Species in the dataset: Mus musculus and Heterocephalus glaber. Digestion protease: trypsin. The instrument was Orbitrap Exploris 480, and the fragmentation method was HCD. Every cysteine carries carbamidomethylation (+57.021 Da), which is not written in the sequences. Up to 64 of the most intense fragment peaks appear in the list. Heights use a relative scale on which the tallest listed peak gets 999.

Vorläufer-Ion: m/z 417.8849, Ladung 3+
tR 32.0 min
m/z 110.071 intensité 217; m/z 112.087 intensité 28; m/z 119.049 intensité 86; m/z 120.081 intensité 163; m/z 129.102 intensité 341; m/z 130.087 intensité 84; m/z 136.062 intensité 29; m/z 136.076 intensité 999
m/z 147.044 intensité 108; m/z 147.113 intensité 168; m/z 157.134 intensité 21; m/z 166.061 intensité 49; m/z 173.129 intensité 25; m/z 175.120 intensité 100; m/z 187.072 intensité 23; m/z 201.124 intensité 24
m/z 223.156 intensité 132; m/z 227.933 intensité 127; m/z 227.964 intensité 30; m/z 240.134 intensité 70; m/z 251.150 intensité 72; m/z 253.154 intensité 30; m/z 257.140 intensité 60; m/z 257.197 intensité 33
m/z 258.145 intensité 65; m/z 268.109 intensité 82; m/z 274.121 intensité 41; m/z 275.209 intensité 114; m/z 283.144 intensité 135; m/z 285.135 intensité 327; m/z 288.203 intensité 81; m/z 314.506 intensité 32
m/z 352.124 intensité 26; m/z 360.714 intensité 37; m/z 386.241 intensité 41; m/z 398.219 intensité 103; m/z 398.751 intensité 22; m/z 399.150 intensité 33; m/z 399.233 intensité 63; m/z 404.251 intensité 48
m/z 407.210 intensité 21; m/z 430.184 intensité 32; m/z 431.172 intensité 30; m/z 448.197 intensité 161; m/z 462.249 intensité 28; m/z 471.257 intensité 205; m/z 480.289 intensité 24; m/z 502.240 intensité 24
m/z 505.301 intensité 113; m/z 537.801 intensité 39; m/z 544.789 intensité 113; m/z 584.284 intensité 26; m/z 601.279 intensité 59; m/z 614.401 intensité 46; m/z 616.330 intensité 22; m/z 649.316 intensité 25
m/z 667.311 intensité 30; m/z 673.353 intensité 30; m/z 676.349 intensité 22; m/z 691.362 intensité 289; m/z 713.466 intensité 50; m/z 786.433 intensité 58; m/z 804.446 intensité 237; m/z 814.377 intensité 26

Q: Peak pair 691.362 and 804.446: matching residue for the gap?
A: That is a gap of 113.084, so it matches leucine or isoleucine (L/I) (residue mass 113.084).

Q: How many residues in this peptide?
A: Number of residues: 10.

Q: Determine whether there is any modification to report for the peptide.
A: Negative.

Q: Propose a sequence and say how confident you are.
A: YFHIGETEKK (0.99)

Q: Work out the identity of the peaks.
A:
| m/z | ion |
|---|---|
| 136.076 | immonium Y |
| 129.102 | y(1)-H2O |
| 285.135 | int FH |
| 691.362 | y(6) |
| 804.446 | y(7) |
| 110.071 | immonium H |
| 471.257 | y(8)^2+ |
| 147.113 | y(1) |
| 120.081 | immonium F |
| 448.197 | b(3) |
| 283.144 | a(2) |
| 223.156 | int HI-CO |
| 275.209 | y(2) |
| 505.301 | y(4) |
| 544.789 | y(9)^2+ |
| 398.219 | int FHI |
| 130.087 | y(1)-NH3 |
| 251.150 | int HI |
| 240.134 | int EK-H2O |
| 258.145 | int EK |
| 257.140 | int FH-CO |
| 786.433 | y(7)-H2O |
| 404.251 | y(3) |
| 386.241 | y(3)-H2O |
| 257.197 | y(2)-H2O |
| 430.184 | b(3)-H2O |
| 314.506 | y(8)^3+ |
| 673.353 | y(6)-H2O |
| 253.154 | y(4)^2+ |
| 462.249 | y(8)-H2O^2+ |
| 187.072 | int GE |
| 616.330 | y(5)-H2O |